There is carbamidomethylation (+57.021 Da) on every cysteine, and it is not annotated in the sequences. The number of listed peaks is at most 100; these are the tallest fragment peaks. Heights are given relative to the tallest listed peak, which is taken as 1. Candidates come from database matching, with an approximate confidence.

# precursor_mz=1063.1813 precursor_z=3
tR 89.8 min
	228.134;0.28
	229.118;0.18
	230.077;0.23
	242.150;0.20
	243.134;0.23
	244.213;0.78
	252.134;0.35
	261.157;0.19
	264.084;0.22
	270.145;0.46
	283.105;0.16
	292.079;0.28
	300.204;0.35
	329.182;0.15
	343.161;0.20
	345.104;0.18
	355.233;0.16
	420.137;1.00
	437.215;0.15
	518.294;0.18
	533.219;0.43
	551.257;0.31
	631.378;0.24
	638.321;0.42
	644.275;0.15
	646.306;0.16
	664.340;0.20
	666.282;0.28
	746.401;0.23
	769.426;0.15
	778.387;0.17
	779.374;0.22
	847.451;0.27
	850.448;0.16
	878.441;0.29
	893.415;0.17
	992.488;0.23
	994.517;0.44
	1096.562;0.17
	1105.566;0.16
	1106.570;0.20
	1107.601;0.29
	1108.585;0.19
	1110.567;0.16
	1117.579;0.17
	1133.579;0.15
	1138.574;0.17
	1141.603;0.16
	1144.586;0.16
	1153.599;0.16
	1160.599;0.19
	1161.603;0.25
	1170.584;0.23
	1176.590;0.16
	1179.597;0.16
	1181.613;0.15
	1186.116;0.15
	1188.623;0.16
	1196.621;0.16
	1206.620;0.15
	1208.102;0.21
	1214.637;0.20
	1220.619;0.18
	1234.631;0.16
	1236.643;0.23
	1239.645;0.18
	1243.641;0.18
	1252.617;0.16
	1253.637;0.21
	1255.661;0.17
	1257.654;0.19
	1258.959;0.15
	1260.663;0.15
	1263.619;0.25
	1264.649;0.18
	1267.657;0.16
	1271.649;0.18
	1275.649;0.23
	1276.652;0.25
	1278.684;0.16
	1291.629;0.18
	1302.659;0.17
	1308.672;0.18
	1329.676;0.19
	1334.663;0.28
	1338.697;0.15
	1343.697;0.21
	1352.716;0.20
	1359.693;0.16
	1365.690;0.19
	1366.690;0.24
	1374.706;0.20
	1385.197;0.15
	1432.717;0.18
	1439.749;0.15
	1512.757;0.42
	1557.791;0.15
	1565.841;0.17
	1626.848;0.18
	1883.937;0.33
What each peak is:
261.157,y2+
518.294,y4+
631.378,y5+
746.401,y6+
847.451,y7+
994.517,y8+
1107.601,y9+
1236.643,y10+
1365.690,y11+
1512.757,y12+
1883.937,y16+
292.079,b2+
420.137,b3+
533.219,b4+
646.306,b5+
264.084,a2+
228.134,int AVG
329.182,int LQS
355.233,int QLL
1366.690,y11+ iso1
Sequences that fit:
- CMQLLQSGESAVGNSIFEEIFTDLKENK, 0.99
Molecular formula: C137H219N35O48S2 | Theoretical neutral mass: 3186.5213 Da | Matched intensity: 27% | Bond coverage: 15 of 27 | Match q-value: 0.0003 | Species: Entamoeba histolytica | Observed mass: 3186.522 Da

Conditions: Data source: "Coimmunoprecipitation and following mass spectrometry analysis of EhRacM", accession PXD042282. The sample comes from Entamoeba histolytica HM-1:IMSS. Experimental condition: strain: HM-1:IMSS; material: trophozoites; genotype: empty vector (pEhEx-HA mock); treatment: DSP crosslinking; medium: BIS medium; extract: anti-HA co-immunoprecipitation eluate. Peptides were produced with trypsin as the protease. Instrument for these spectra: Orbitrap Fusion Lumos.